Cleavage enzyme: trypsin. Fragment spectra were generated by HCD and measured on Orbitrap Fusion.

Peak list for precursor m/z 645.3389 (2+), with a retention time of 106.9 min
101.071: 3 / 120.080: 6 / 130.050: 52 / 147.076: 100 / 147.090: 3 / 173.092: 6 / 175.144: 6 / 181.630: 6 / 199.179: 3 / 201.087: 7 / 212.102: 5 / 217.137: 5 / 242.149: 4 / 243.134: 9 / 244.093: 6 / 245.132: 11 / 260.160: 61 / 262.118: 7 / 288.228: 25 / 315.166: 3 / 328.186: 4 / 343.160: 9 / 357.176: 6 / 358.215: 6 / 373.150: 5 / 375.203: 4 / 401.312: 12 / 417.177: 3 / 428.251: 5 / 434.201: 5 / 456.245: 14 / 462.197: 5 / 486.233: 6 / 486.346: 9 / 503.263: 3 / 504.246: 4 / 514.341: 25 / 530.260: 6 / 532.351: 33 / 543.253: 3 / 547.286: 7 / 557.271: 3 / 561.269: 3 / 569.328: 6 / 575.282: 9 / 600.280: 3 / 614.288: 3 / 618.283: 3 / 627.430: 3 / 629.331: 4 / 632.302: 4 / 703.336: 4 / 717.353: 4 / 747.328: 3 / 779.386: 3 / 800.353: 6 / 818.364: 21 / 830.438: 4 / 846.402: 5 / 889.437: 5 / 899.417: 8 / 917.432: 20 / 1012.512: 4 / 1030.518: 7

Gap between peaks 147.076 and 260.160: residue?
A difference of 113.084 is observed; it matches leucine or isoleucine (L/I), residue mass 113.084.

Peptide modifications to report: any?
None to report.

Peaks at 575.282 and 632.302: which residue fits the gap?
The gap amounts to 57.020; the matching residue is glycine (G) at residue mass 57.021.

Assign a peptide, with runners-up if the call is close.
AEGGFLGADVILQ (0.99)

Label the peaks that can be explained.
147.076: y1, 260.160: y2, 130.050: y1-NH3, 818.364: b9, 917.432: b10, 575.282: b6, 243.134: y2-NH3, 343.160: int(GADV), 899.417: b10-H2O, 547.286: a6, 1030.518: b11, 262.118: int(GGF), 201.087: b2, 120.080: imm F, 800.353: b9-H2O, 357.176: int(LGAD), 569.328: y5-H2O, 244.093: int(EGG), 173.092: a2, 462.197: b5, 434.201: a5, 889.437: a10, 375.203: int(GGFL), 632.302: b7, 242.149: y2-H2O, 328.186: int(DVI), 703.336: b8, 1012.512: b11-H2O, 614.288: b7-H2O, 557.271: b6-H2O, 101.071: imm Q

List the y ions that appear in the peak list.
y1 and y2.

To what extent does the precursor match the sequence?
The calculated m/z equals 645.3404; accordingly, the error equals -2.4 ppm.